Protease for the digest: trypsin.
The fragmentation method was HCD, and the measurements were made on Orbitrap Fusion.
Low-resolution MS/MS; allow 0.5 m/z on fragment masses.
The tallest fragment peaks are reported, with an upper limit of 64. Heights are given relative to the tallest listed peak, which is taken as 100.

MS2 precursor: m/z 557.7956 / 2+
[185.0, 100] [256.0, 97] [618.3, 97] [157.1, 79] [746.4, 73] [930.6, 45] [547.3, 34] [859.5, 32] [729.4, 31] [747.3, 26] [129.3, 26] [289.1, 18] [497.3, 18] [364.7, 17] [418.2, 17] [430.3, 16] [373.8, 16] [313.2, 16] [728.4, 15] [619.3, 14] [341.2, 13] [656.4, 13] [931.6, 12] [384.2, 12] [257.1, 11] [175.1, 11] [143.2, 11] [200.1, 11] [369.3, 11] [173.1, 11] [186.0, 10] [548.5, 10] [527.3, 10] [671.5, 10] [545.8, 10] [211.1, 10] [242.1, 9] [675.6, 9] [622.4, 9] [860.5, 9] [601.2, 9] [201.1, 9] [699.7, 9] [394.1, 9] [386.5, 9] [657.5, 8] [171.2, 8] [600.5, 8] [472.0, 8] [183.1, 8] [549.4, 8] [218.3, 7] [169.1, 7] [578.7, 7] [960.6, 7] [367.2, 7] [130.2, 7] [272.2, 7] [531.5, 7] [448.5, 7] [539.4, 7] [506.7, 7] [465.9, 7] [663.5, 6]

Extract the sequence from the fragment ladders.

The precursor at m/z 557.7956, charge 2+, has a neutral mass of 1113.577 Da.

y ladder, starting at 19.018 for water plus a proton, read from the C-terminus:
y1 175.1: +156.1 = R
y2 289.1: +114.0 = N
y3 418.2: +129.1 = E
y4 547.3: +129.1 = E
y5 618.3: +71.0 = A
y6 746.4: +128.1 = K/Q
y7 859.5: +113.1 = L/I
y8 930.6: +71.1 = A
From: last y ion; to: whole peptide (MH+); difference: 184.0 = a gap that may be A + L/I, or P + S (this step gives no order)

b ladder, read from the N-terminal end, beginning with a proton (1.007):
b2 185.0: +184.0 = a gap that may be A + L/I, or P + S (this step gives no order)
b3 256.0: +71.0 = A
b4 369.3: +113.3 = L/I
b5 497.3: +128.0 = K/Q

From these steps alone: [gap 184.0]AL(K/Q)AEENR. Any L could be I.

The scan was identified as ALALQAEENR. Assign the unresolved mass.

The gap of 184.0 is AL, calculated 184.121.
Its calculated mass is 1113.578 Da, and the precursor gives 1113.577.

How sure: near certain, 99%
Peak labels:
  185.0 b2+
  256.0 b3+
  618.3 y5+
  157.1 a2+ or y1-H2O+
  746.4 y6+
  930.6 y8+
  547.3 y4+
  859.5 y7+
  747.3 y6+ iso1
  289.1 y2+
  497.3 b5+
  418.2 y3+
  430.3 y7++
  373.8 y6++
  728.4 y6-H2O+
  619.3 y5+ iso1
  341.2 a4+
  931.6 y8+ iso1
  175.1 y1+
  369.3 b4+
  860.5 y7+ iso1
  601.2 y5-NH3+
  272.2 y2-NH3+
  465.9 y8++